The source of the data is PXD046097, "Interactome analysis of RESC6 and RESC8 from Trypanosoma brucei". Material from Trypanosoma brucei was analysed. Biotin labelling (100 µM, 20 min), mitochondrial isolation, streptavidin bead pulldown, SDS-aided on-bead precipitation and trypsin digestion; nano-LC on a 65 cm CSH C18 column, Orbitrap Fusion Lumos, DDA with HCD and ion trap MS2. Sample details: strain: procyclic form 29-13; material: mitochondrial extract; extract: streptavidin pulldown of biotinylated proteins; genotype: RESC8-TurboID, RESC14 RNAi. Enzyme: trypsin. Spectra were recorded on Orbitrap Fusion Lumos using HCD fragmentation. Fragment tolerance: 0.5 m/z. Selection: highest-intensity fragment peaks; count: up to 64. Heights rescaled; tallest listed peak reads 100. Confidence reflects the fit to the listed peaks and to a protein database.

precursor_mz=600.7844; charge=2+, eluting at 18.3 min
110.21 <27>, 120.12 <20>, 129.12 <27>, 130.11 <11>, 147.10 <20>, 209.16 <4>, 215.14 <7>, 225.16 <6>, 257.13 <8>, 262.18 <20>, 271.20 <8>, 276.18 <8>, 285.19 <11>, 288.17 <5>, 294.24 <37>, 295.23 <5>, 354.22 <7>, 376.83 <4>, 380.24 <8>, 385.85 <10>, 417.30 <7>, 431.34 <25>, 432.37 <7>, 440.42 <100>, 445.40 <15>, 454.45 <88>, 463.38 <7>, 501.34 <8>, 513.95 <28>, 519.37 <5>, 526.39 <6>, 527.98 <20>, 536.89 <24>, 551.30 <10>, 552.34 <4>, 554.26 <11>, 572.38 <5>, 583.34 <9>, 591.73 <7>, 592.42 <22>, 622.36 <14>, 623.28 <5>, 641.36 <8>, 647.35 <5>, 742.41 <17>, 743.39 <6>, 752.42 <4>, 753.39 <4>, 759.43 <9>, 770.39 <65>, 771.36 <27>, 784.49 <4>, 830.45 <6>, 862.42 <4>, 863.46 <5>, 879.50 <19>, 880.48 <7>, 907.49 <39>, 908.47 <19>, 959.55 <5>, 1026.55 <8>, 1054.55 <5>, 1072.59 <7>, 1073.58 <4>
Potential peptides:
1. MREHSEHFK [99%]
Modified residues: none
Chemical formula: C51H77N17O15S
Calculated monoisotopic mass: 1199.5506 Da
Error: +3.1 ppm
Explained intensity: 55%
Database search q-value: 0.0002
Protein match: Kinetoplastid membrane protein 11 (KMP-11/1, P69300)
Species: Trypanosoma brucei
Order not shown by the fragments: M1-R2
Interpreted peaks:
454.45	b7^2
770.39	b6
907.49	b7
294.24	y2
771.36	b6+i
110.21	Imm-H
129.12	y1-H2O
431.34	y3
527.98	b8^2
120.12	Imm-F
147.10	y1
908.47	b7+i
742.41	a6
554.26	b4
385.85	b6^2
641.36	b5
1026.55	a8
271.20	b2-NH3
276.18	y2-H2O
432.37	y3+i
417.30	b3
288.17	b2
1054.55	b8
647.35	y5
752.42	b6-H2O
784.49	y6